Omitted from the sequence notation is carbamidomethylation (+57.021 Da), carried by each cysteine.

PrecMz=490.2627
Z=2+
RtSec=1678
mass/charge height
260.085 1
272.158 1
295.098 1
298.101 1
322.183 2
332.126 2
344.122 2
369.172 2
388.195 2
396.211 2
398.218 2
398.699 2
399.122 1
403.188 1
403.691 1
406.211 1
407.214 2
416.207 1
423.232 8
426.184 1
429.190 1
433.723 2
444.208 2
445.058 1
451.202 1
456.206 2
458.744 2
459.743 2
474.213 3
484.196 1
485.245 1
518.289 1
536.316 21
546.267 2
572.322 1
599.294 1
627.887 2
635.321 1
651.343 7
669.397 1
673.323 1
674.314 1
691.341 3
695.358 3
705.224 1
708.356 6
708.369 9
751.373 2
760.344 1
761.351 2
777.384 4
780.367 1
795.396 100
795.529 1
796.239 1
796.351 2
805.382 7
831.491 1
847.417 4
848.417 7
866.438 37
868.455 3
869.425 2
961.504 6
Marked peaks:
y2+ 322.18
y3+ 423.23
y4+ 536.32
y5+ 651.34
y6+ 708.37
y7+ 795.40
y8+ 866.44
y8++ 433.72
b3+ 272.16
b5+ 444.21
y3-NH3+ 406.21
y6-NH3+ 691.34
y7-H2O+ 777.38
y8-H2O+ 848.42
int SGD 260.09
ID: LASGDLTFR (99%)
Monoisotopic mass: 978.5134 Da; Matched intensity: 69%; Bond coverage: 7 of 8; Protein match: Chemoreceptor McpA (mcpA, Q00986); Residues: 313-321; Protein's organism: Caulobacter vibrioides; Order taken from the database: F8-R9

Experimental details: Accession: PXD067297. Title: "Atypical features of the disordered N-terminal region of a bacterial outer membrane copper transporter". Sample organism: Caulobacter vibrioides NA1000. Experimental condition: strain: NA1000; medium: PYE. Digestion of the proteins employed trypsin. Instrument used: timsTOF Pro.